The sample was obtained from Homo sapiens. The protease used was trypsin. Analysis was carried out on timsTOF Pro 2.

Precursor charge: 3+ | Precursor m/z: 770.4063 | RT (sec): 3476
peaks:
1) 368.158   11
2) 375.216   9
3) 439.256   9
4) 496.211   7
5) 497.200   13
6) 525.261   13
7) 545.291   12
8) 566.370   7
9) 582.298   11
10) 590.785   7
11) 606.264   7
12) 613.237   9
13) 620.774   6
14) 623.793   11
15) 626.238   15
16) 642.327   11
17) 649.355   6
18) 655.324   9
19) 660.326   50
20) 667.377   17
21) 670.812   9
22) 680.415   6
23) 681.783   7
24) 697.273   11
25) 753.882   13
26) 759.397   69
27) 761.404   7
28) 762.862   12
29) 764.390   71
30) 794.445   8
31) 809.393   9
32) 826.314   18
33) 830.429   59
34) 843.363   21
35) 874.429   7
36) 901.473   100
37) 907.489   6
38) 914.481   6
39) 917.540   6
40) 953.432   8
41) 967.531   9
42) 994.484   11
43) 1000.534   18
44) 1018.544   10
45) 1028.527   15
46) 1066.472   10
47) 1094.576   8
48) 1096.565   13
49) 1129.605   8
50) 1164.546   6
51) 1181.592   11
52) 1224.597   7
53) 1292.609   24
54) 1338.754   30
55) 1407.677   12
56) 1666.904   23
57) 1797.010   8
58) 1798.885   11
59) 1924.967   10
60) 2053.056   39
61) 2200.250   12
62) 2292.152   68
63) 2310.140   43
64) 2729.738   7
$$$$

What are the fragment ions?
* 660.326 = y6
* 759.397 = y7
* 830.429 = y8
* 901.473 = y9
* 1000.534 = y10
* 1338.754 = y13
* 1666.904 = y16
* 1924.967 = y18
* 2053.056 = y19
* 843.363 = b7
* 1181.592 = b10
* 655.324 = b11^2+
* 642.327 = y6-H2O
* 368.158 = b3-NH3
* 496.211 = b4-H2O
* 497.200 = b4-NH3
* 626.238 = b5-NH3
* 697.273 = b6-NH3
* 826.314 = b7-NH3
* 953.432 = b8-H2O
* 1164.546 = b10-NH3
* 582.298 = b10-H2O^2+
* 1292.609 = b11-NH3
* 874.429 = b16-NH3^2+
* 764.390 = p-H2O^3+

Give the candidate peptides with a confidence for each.
QQQEEAEKPLQVAAVDSSVPR
Estimated confidence: fairly confident, 90%

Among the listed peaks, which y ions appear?
y6, y7, y8, y9, y10, y13, y16, y18 and y19.

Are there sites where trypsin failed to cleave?
No site was missed.

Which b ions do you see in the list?
b7, b10 and b11.

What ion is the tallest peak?
The peak at m/z 901.473 is y9: the last 9 residues (AAVDSSVPR), charge 1+.